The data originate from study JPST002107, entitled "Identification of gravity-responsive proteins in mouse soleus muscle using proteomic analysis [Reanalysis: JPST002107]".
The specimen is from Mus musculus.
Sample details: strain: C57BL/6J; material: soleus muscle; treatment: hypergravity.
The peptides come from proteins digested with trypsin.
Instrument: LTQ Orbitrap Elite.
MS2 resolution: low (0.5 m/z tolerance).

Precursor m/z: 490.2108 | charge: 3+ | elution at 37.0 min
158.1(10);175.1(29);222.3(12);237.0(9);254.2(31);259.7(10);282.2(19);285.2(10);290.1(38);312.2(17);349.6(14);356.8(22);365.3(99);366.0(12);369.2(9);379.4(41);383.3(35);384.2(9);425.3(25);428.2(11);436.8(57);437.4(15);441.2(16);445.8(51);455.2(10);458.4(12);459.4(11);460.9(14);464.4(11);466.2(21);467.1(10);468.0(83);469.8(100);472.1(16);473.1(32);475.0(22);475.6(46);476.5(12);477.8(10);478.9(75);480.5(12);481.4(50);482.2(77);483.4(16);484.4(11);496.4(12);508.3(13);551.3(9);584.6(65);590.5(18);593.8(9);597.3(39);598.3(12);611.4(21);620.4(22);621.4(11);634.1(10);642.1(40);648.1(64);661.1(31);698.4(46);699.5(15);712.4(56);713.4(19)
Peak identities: 175.1 y1; 482.2 y3; 597.3 y4; 712.4 y5; 356.8 y5^2; 425.3 y6^2; 620.4 b4; 379.4 b5^2; 436.8 b6^2; 648.1 b9^2; 483.4 y3 M+1; 598.3 y4 M+1; 621.4 b4 M+1; 713.4 y5 M+1
Call: NRYWHDN(+0.98)C(+57.02)FR [very high]
Modifications: deamidation on N7 and carbamidomethylation on C8; Chemical formula: C64H85N21O18S; Monoisotopic mass: 1467.6102 Da; Error: +0.2 ppm; Bonds covered: 5 of 9; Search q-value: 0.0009; Protein: Four and a half LIM domains protein 1 (Fhl1, P97447)